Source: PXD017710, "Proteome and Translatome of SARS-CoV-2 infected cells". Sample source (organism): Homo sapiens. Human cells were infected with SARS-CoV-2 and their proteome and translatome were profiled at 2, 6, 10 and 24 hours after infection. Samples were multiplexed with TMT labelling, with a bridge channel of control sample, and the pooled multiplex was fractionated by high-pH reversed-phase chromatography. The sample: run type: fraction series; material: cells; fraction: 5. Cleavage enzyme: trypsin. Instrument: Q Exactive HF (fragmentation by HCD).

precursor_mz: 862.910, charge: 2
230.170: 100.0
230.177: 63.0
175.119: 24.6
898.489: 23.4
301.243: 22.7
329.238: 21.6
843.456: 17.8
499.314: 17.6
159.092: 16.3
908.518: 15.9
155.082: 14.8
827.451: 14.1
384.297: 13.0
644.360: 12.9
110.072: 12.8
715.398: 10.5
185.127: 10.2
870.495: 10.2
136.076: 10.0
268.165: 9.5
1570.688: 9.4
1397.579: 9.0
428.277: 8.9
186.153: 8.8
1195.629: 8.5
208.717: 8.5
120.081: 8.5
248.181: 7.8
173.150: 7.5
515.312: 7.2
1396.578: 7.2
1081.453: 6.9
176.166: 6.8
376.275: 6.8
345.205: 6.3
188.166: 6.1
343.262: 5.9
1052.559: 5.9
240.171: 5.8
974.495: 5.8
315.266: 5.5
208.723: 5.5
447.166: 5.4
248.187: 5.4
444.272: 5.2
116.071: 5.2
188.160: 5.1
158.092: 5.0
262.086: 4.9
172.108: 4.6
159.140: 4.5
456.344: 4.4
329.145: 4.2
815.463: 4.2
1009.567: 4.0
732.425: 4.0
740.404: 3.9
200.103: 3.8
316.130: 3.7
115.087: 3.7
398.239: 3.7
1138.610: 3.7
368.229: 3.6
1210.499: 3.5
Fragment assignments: {"whole tag": 230.170, "y1": 175.119, "a1": 301.243, "b1": 329.238, "b5": 843.456, "imm. W": 159.092, "b3": 644.360, "b4": 715.398, "y10 13C": 1397.579, "y10": 1396.578, "y8": 1081.453, "b6": 974.495, "y3-NH3": 447.166, "y1-NH3": 158.092, "internal EAQ": 329.145, "a5": 815.463, "y9": 1210.499}
Likeliest peptide: (+229.16)-VWEAQMWTC(+57.02)ER (0.99)
PTMs: a TMT 6/10/11-plex tag on the N-terminus and carbamidomethylation on C9
Chemical formula: C73[13C]4H114N19[15N]O21S2
Explained intensity: 40%
Bond coverage: 7 of 10
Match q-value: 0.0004
Stretches of unproven order: W7-E10